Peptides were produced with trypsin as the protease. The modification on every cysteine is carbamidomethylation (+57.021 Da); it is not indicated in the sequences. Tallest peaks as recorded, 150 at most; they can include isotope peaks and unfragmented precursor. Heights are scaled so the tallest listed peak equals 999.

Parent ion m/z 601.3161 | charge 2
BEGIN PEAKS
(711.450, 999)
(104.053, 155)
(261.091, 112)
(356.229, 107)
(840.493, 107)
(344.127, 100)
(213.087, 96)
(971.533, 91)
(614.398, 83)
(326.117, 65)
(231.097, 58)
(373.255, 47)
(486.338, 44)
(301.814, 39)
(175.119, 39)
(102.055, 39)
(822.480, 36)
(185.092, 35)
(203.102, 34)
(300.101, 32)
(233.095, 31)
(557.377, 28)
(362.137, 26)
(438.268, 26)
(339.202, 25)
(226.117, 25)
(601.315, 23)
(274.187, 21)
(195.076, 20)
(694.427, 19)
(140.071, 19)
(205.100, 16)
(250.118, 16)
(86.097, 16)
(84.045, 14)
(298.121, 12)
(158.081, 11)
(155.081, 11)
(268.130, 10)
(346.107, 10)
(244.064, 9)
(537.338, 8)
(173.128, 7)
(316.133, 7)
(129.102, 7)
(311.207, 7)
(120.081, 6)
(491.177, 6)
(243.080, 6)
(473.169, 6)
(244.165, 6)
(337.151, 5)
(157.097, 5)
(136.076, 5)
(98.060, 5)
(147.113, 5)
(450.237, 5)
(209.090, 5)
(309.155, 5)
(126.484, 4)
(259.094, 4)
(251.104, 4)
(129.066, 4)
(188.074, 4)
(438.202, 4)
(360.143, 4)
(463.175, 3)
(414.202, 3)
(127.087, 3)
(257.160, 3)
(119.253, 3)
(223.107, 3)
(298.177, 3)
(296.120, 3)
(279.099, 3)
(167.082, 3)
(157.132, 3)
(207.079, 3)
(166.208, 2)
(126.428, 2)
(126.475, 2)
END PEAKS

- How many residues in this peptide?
  The peptide is 11 residues long.

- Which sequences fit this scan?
  1. ETMEPGAIVVR (prob. 99%)

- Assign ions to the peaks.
  711.450 (y_7), 104.053 (Imm-M), 261.091 (int. ME), 356.229 (y_7++), 840.493 (y_8), 344.127 (b_3-H2O), 213.087 (b_2-H2O), 971.533 (y_9), 614.398 (y_6), 231.097 (b_2), 373.255 (y_3), 486.338 (y_4), 175.119 (y_1), 102.055 (a_1), 822.480 (y_8-H2O), 203.102 (a_2), 233.095 (int. TM), 557.377 (y_5), 362.137 (b_3), 438.268 (int. PGAIV), 339.202 (int. PGAI), 226.117 (int. PGA), 601.315 (parent++), 274.187 (y_2), 694.427 (y_7-NH3), 205.100 (int. TM-CO), 86.097 (Imm-L/I), 84.045 (Imm-E-H2O), 155.081 (int. PG), 537.338 (int. PGAIVV), 491.177 (b_4), 243.080 (int. ME-H2O), 473.169 (b_4-H2O), 129.066 (int. GA), 127.087 (int. PG-CO), 257.160 (y_2-NH3)

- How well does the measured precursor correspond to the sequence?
  The mass error is +0.3 ppm, as the calculated m/z is 601.3159.